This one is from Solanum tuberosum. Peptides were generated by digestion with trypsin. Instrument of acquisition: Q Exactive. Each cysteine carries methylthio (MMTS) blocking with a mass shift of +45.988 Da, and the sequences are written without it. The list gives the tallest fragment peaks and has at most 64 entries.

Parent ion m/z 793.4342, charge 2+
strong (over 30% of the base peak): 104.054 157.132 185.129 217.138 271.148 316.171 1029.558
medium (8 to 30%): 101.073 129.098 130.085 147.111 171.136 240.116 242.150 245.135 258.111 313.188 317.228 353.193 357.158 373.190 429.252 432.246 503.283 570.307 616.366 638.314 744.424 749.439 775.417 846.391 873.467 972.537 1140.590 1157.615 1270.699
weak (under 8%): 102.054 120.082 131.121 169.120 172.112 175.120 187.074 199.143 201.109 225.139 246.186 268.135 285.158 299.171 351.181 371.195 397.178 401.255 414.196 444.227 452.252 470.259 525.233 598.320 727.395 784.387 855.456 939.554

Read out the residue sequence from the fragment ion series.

The precursor has m/z 793.4342 and charge 2+, which gives a neutral mass of 1584.854 Da.

y series read C-terminus first; origin at water plus a proton (19.018):
y1 147.111: +128.093 = K
y 432.246: +285.135 = a gap (could be E + R, or V + W, in either order)
y 503.283: +71.037 = A
y 616.366: +113.083 = L/I
y 744.424: +128.058 = Q
y 873.467: +129.043 = E
y 972.537: +99.070 = V
y 1029.558: +57.021 = G
y 1157.615: +128.057 = Q
y 1270.699: +113.084 = L/I
Gap between the last y ion and the whole peptide (MH+): 315.16 = a gap that this step does not resolve

For the b series, read from the N-terminus and start from a proton (1.007):
b2 185.129: +184.122 = a gap (could be A + L/I, in either order)
b3 316.171: +131.042 = M
b4 429.252: +113.081 = L/I

From these steps alone: (184.122 Da)MLQGVEQLA(285.135 Da)K. L = Leu or Ile.

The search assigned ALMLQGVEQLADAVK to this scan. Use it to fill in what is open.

- AL: calculated 184.121, observed 184.122
- DAV: calculated 285.132, observed 285.135
Whole peptide: calculated 1584.855 Da, measured 1584.854.

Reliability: 0.99
Peaks accounted for:
185.129,b2
104.054,immonium M
316.171,b3
1029.558,y10
157.132,a2
147.111,y1
873.467,y8
503.283,y5
1140.590,y11-NH3
432.246,y4
242.150,int. LQ
258.111,int. EQ
616.366,y6
1157.615,y11
130.085,y1-NH3
373.190,int. MLQ
429.252,b4
744.424,y7
313.188,int. QLA
1270.699,y12
972.537,y9
570.307,y11-H2O++
727.395,y7-NH3
414.196,int. QGVE
285.158,int. QGV
371.195,int. EQL
299.171,int. LQG
401.255,a4
102.054,immonium E
855.456,y8-H2O
470.259,int. VEQL